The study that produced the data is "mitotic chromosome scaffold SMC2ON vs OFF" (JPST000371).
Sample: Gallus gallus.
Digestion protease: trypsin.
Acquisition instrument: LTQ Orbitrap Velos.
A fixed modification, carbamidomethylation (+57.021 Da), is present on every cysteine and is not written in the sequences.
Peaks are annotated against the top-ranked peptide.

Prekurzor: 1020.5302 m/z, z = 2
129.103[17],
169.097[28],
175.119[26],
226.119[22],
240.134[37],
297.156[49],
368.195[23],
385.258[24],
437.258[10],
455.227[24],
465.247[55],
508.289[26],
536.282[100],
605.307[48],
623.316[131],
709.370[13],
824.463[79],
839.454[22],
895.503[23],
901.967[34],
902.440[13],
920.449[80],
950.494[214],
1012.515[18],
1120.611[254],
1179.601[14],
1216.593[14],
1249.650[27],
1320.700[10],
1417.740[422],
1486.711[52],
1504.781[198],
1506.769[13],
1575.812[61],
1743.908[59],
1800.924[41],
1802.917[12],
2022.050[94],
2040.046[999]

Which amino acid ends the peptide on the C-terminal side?
Residue: arginine (R).

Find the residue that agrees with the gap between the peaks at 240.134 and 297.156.
Peak-to-peak difference 57.022; matches glycine (G), residue mass 57.021.

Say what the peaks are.
175.12 → y1 +R
385.26 → y3 +PL
824.46 → y8
895.50 → y9 +A
1120.61 → y11 +PQ
1249.65 → y12 +E
1320.70 → y13 +A
1417.74 → y14 +P
709.37 → y14^2
1504.78 → y15 +S
1575.81 → y16 +A
1743.91 → y18 +PA
1800.92 → y19 +G
169.10 → b2 +PA
240.13 → b3 +A
297.16 → b4 +G
465.25 → b6 +PA
536.28 → b7 +A
623.32 → b8 +S
920.45 → b11 +PAE
1216.59 → b14 +PQA
605.31 → b8-18
902.44 → b11-18
508.29 → a7
2040.05 → p
226.12 → internal PQ
368.20 → internal QAPA

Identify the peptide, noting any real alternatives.
PAAGPAASPAEPQAPAAAEPLR
Estimated confidence: high

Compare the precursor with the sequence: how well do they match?
Theoretical m/z 1020.5291; mass error +1.1 ppm.

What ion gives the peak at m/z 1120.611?
Identity of m/z 1120.611: y11 - the last 11 residues (PQAPAAAEPLR), charge 1+.

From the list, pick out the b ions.
b2, b3, b4, b6, b7, b8, b11 and b14.

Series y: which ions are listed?
y1, y3, y8, y9, y11, y12, y13, y14, y15, y16, y18 and y19.